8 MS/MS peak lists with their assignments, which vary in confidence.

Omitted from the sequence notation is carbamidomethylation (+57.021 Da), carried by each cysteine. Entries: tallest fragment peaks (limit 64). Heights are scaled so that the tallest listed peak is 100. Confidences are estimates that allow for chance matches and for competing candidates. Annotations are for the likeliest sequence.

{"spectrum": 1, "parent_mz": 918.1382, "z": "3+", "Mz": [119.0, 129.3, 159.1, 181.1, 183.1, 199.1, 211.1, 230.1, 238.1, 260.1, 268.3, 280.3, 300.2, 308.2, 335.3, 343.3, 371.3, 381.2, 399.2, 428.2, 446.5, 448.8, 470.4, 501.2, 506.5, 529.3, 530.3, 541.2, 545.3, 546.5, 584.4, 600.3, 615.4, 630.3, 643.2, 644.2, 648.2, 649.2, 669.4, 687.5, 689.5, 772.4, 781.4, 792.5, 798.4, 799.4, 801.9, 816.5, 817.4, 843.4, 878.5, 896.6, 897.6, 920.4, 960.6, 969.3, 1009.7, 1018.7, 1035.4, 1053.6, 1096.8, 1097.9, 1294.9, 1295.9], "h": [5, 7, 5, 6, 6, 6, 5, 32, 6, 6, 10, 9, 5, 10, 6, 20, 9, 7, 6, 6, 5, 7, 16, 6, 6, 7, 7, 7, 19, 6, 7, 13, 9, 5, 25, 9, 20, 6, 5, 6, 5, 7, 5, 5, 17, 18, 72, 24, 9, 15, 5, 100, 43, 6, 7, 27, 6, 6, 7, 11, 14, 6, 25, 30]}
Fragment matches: y2 260.1, y4 470.4, y5 584.4, y8 896.6, y8++ 448.8, y9 1009.7, y10 1096.8, y12++ 648.2, y15++ 801.9, y18++ 969.3, b2 230.1, b3 343.3, b4 529.3, b5 600.3, b6 687.5, b7 816.5, y1-H2O 129.3, y8-H2O 878.5, y15-H2O++ 792.5, y16-H3PO4++ 843.4, b6-H2O 669.4, b7-H2O 798.4, b10-H3PO4 1053.6, y7 or b7-NH3 799.4, y12 or b24-H2O++ 1294.9, W immonium 159.1, b7 iso1 817.4, y8 iso1 897.6, y10 iso1 1097.9
Best candidate: TQLWASEPGT(ph)PPLPTSLPSQNPILK
Confidence: near certain, 98%

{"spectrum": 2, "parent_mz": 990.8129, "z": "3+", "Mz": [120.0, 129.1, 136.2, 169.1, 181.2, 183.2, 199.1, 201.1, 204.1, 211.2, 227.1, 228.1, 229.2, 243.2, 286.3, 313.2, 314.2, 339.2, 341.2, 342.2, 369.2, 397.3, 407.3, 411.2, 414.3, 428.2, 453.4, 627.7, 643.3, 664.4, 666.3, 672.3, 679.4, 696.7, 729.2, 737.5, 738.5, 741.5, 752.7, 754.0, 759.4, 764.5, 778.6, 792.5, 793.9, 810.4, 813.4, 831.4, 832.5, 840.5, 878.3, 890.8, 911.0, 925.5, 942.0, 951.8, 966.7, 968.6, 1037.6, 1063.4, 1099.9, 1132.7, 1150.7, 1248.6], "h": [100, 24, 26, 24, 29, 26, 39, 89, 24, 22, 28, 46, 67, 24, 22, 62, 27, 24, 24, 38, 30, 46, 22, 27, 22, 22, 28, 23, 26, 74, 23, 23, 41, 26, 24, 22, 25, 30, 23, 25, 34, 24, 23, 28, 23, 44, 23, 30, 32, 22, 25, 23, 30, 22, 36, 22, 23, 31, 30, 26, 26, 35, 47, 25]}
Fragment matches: none
Best candidate: not identified

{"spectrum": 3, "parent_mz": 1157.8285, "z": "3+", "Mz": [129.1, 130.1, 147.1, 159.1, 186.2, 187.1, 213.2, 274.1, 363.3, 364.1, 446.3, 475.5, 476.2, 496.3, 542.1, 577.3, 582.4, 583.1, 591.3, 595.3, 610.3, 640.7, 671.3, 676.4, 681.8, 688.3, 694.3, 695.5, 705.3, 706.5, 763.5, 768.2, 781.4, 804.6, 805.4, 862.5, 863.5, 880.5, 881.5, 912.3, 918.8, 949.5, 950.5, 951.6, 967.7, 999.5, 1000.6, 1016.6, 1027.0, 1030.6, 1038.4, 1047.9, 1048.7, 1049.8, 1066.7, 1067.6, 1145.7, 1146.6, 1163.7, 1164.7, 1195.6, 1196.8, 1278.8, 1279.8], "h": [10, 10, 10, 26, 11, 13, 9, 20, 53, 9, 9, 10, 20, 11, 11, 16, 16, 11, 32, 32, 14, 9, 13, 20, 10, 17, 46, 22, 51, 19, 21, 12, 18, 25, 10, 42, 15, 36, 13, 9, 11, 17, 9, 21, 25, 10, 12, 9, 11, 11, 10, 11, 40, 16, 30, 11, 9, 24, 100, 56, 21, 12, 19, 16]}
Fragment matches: y1 147.1, y3 363.3, y4 476.2, y5 591.3, y6 705.3, y7 804.6, y8 951.6, y10 1163.7, y10++ 582.4, b2 187.1, b6 595.3, b7 694.3, b9 880.5, b10 967.7, b12 1195.6, y10-H2O 1145.7, b6-H2O 577.3, b7-H2O 676.4, b8-H2O 763.5, b9-H2O 862.5, b10-H2O 949.5, b8 or b15++ 781.4, y18++ or b20-H3PO4++ 1048.7, b11 or y9 1066.7, y11 or b13-H3PO4 1278.8, W immonium 159.1, y3 iso1 364.1, b7 iso1 695.5, y6 iso1 706.5, y7 iso1 805.4, b9-H2O iso1 863.5, b9 iso1 881.5, b10-H2O iso1 950.5, y10 iso1 1164.7, b12 iso1 1196.8
Best candidate: SVVGHDVSVSVET(ph)QGDDWDTDPDFVNDISEK
Confidence: likely, 75%
Could also be: SVVGHDVSVSVETQGDDWDT(ph)DPDFVNDISEK (long shot, 20%); SVVGHDVSVS(ph)VETQGDDWDTDPDFVNDISEK (long shot, 5%)

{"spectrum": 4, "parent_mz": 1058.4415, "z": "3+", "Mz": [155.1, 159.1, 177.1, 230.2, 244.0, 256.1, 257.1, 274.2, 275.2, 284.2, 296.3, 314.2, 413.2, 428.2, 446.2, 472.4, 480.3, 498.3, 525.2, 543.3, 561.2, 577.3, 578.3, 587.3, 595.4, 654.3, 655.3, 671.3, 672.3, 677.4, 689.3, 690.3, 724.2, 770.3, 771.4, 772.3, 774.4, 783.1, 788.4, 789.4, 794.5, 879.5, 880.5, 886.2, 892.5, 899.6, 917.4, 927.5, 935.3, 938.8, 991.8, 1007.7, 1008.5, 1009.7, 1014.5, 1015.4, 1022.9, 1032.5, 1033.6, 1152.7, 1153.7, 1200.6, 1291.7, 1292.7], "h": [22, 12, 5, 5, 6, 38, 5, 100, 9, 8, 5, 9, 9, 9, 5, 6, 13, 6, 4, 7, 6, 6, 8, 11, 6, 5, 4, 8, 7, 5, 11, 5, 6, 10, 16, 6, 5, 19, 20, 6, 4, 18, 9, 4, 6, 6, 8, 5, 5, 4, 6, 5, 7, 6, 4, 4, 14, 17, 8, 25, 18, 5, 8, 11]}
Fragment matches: none
Best candidate: no peptide assigned

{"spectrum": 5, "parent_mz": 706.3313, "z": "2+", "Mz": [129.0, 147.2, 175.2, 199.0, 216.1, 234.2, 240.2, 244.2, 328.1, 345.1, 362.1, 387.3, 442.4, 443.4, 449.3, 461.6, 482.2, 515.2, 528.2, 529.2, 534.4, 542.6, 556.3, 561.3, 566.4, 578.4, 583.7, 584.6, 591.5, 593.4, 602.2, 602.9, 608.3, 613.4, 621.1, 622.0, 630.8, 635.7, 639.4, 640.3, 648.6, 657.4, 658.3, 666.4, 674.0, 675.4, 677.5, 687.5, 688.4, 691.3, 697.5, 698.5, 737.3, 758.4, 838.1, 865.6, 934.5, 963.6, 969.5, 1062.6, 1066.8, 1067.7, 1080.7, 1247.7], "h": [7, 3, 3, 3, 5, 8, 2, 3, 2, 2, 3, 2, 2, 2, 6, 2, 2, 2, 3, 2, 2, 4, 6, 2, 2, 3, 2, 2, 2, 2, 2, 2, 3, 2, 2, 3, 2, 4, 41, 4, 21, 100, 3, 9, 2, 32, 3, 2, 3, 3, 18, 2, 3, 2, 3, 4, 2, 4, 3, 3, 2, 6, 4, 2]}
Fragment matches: y1 147.2, y2 234.2, y4 449.3, y6 675.4, y8 969.5, b6 556.3, b7 737.3, b9 963.6, y2-H2O 216.1, y3-NH3 345.1, y5-NH3 561.3, y7-H3PO4 758.4, y12-H3PO4++ 622.0, b7-H3PO4 639.4, b9-H3PO4 865.6, precursor-H3PO4++ 657.4, precursor-H2O++ 697.5, b7-H3PO4 iso1 640.3
Best candidate: ASAGRLT(ph)PESQSK
Confidence: near certain, 99%

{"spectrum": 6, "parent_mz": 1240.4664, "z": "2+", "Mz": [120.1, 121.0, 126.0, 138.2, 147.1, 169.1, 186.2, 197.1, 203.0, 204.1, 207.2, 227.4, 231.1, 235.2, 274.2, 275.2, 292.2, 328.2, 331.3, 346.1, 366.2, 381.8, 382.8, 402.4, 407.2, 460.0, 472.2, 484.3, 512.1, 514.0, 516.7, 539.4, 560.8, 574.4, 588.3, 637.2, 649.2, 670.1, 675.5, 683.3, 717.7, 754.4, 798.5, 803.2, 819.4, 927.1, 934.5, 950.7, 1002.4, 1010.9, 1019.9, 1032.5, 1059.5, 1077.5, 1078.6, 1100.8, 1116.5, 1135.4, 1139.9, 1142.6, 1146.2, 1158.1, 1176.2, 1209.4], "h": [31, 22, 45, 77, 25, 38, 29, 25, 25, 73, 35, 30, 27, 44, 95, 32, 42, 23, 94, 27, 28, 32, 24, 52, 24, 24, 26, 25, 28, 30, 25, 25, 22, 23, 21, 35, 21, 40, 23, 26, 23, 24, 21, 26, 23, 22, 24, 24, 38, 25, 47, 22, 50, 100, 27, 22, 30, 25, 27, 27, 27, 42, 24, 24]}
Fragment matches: none
Best candidate: no reliable match

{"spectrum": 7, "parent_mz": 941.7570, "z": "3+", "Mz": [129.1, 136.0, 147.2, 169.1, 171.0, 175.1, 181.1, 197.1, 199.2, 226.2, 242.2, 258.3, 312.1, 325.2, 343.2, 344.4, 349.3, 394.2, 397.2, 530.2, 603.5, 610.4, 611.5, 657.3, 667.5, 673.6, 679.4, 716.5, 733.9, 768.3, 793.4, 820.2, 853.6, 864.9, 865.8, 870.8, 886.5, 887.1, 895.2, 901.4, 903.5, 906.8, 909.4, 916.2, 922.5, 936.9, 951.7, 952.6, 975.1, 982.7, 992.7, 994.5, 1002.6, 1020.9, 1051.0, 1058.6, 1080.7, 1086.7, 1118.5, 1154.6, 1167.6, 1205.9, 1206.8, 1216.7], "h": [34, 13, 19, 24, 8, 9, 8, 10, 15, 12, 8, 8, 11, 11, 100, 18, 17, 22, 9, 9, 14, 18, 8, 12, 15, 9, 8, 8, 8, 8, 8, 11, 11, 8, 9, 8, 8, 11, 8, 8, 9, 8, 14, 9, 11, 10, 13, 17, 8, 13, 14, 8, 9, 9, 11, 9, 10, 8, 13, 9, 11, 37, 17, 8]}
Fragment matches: y1 147.2, y3 343.2, y6 610.4, y16++ 936.9, y19++ 1118.5, b2 226.2, b4 394.2, y1-H2O 129.1, y7-H3PO4 679.4, y10-H3PO4 1080.7, y13-H3PO4++ 716.5, b9-H3PO4 853.6, b18-H3PO4++ 975.1, b19-H3PO4++ 1058.6, precursor-H3PO4+++ 909.4, y6 iso1 611.5
Best candidate: KPPAPPS(ph)PVQSQS(ph)PSTNWS(ph)PAVPVK
Confidence: likely, 75%
Could also be: KPPAPPS(ph)PVQS(ph)QSPSTNWS(ph)PAVPVK (long shot, 10%)

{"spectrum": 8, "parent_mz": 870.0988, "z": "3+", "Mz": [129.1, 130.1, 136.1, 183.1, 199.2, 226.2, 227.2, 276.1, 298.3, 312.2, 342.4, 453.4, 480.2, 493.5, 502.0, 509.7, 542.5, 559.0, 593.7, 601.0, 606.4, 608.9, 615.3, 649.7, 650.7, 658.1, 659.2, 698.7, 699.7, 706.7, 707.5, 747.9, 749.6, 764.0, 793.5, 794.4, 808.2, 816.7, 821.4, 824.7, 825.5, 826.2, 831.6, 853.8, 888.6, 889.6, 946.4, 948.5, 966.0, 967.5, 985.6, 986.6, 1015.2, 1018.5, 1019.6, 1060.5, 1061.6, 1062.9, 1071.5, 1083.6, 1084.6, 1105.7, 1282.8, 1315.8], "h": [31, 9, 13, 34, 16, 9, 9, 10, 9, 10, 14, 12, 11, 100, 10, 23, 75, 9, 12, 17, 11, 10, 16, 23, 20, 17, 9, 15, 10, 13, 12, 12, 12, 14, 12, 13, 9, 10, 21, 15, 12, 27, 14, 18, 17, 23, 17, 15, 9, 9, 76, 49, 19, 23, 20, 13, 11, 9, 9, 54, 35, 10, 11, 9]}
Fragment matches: none
Best candidate: unassigned

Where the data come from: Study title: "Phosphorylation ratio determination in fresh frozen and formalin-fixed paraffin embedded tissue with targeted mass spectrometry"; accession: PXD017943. In terms of species, the sample is from Homo sapiens. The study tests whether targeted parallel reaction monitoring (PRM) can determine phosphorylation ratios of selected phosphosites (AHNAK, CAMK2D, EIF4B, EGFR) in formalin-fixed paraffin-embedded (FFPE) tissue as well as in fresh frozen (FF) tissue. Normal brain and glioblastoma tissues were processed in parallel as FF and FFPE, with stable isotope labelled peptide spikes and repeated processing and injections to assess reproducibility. Tissue sections lysed in Rapigest (FFPE after xylene/ethanol deparaffinisation, 90°C), reduced, alkylated, trypsin digested, spiked with SIL peptides, C18 desalted and Fe-NTA enriched on AssayMAP Bravo; PRM on Orbitrap Fusion Lumos. Acquisition was done on Orbitrap Fusion Lumos. MS2 resolution: low (0.5 m/z tolerance).